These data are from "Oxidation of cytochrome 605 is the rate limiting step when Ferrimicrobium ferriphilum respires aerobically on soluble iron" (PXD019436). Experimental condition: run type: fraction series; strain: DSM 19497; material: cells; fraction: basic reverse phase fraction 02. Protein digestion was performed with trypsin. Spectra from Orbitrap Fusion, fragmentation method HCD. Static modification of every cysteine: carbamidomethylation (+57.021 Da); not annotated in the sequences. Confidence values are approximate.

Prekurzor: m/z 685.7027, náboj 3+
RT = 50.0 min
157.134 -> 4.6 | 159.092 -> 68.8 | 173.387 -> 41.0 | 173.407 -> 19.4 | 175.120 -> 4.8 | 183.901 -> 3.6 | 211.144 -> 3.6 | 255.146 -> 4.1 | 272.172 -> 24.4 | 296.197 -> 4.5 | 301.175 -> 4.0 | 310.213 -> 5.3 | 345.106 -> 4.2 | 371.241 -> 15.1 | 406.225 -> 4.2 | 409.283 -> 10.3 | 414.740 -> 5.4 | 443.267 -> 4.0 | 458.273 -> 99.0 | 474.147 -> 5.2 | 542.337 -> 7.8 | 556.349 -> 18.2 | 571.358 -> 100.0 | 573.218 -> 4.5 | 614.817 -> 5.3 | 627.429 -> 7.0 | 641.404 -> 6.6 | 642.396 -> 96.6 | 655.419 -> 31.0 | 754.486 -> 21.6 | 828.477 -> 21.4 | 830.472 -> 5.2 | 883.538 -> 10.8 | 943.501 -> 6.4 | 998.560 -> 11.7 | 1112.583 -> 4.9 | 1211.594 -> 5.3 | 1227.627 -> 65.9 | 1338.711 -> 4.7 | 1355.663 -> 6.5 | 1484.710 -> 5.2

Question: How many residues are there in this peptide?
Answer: A total of 18 residues.

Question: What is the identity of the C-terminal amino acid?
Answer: Arginine (R).

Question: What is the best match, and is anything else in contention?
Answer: LPVVFVVEDNDWAISVPR
Confidence in the match: 99%

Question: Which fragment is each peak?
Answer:
175.120 → y1
272.172 → y2
371.241 → y3
458.273 → y4
571.358 → y5
642.396 → y6
828.477 → y7
414.740 → y7++
943.501 → y8
211.144 → b2
310.213 → b3
409.283 → b4
556.349 → b5
655.419 → b6
754.486 → b7
883.538 → b8
998.560 → b9
1112.583 → b10
1227.627 → b11
255.146 → y2-NH3
406.225 → y7-NH3++
627.429 → a6
296.197 → int. PVV
345.106 → int. DND
443.267 → int. PVVF
474.147 → int. EDND
542.337 → int. PVVFV
641.404 → int. PVVFVV
159.092 → imm. W

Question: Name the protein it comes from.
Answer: Acetoin:2,6-dichlorophenolindophenol oxidoreductase subunit alpha (acoA1, A0A0D8FWC0), residues 172 to 189.

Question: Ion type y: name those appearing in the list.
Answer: y1, y2, y3, y4, y5, y6, y7 and y8.